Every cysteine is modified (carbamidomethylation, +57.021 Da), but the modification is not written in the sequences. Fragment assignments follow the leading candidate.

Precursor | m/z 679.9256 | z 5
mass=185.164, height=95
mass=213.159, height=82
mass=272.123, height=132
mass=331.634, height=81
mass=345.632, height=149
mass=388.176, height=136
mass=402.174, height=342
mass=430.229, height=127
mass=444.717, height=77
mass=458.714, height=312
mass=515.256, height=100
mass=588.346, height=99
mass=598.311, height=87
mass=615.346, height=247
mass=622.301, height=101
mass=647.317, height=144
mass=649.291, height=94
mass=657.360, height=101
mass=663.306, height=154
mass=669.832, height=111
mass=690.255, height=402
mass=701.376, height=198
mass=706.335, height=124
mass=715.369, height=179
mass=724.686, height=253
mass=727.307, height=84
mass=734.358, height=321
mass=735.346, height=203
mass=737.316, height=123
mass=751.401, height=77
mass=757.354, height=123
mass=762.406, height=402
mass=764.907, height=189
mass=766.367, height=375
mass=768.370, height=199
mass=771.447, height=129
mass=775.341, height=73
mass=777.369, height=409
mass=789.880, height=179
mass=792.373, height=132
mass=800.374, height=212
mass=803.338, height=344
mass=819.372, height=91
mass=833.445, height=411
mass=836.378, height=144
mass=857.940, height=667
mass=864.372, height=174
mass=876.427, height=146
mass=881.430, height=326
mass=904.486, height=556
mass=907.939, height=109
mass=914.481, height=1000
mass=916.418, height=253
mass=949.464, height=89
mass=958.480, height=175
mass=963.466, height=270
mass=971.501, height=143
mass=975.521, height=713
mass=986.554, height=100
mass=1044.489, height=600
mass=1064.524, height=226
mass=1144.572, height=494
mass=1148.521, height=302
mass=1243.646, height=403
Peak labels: 727.307 [y7] | 864.372 [y8] | 766.367 [y15^2] | 690.255 [b6] | 345.632 [b6^2] | 803.338 [b7] | 402.174 [b7^2] | 916.418 [b8] | 458.714 [b8^2] | 515.256 [b9^2] | 622.301 [b18^3] | 663.306 [y7-CH4SO] | 734.358 [y15-CH4SO^2] | 757.354 [y15-H2O^2] | 775.341 [a7]
Sequence: ANHDDHLIIVGDAAGHIDPLTGEGIHTAM(ox)M(ox)GGK (tentative)
Probably co-isolated: EAAIAAAFGKPINS (2+, m/z 680.36): 272.123 [b3] | 430.229 [y4] | 615.346 [y6] | 762.406 [y7] | 833.445 [y8] | 904.486 [y9] | 975.521 [y10]

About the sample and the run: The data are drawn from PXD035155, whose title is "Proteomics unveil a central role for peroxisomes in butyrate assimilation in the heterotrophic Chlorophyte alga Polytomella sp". This sample is of Polytomella sp. SAG 198.80 origin. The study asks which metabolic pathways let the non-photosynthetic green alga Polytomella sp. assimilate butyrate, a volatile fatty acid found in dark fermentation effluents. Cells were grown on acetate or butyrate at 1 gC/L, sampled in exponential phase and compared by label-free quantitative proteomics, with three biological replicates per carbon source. Sample conditions: strain: SAG 198.80; material: cells; medium: HBP medium with butyrate (1 gC/L); time: exponential growth phase. Peptides were generated by digestion with trypsin. Source instrument: Q Exactive HF.